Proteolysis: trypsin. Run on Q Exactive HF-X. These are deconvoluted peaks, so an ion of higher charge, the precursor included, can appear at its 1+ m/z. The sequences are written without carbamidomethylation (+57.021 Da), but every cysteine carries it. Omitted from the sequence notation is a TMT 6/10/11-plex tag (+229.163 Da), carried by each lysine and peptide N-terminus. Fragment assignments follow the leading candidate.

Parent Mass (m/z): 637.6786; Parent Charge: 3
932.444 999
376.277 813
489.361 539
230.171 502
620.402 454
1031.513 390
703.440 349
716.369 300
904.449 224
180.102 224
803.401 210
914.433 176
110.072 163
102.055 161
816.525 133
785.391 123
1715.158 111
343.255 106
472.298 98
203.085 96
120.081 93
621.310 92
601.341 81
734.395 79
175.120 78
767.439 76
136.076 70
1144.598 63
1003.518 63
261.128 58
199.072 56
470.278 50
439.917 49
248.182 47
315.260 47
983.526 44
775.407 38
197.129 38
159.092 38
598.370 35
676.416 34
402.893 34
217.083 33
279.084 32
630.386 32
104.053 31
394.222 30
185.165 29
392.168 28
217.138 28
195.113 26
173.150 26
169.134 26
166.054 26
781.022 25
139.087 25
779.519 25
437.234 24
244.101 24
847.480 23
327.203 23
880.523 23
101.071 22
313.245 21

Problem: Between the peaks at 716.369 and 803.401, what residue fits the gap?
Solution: Gap 87.032: serine (S), residue mass 87.032.

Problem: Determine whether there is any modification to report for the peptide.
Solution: Modified: yes (oxidation on M9).

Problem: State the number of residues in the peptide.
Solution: 12 residues in total.

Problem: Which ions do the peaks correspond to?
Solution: 376.277: y1, 489.361: y2, 620.402: y3, 767.439: y4, 880.523: y5, 343.255: b1, 472.298: b2, 601.341: b3, 716.369: b4, 803.401: b5, 932.444: b6, 1031.513: b7, 1144.598: b8, 703.440: y4-CH4SO, 816.525: y5-CH4SO, 785.391: b5-H2O, 914.433: b6-H2O, 315.260: a1, 775.407: a5, 904.449: a6, 1003.518: a7, 199.072: internal SE-H2O, 217.083: internal SE, 261.128: internal LM[+15.9949], 279.084: internal M[+15.9949]M, 392.168: internal LM[+15.9949]M, 102.055: Imm-E, 104.053: Imm-M, 230.171: intact tag

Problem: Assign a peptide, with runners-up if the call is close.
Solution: IEEDSEVLM[+15.9949]MIK
Certainty: very high, 98%

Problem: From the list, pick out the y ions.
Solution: y1, y2, y3, y4 and y5.

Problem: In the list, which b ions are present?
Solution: b1, b2, b3, b4, b5, b6, b7 and b8.

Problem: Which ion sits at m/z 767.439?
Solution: The peak at m/z 767.439 comes from y4, that is, the last 4 residues (MMIK), charge 1+.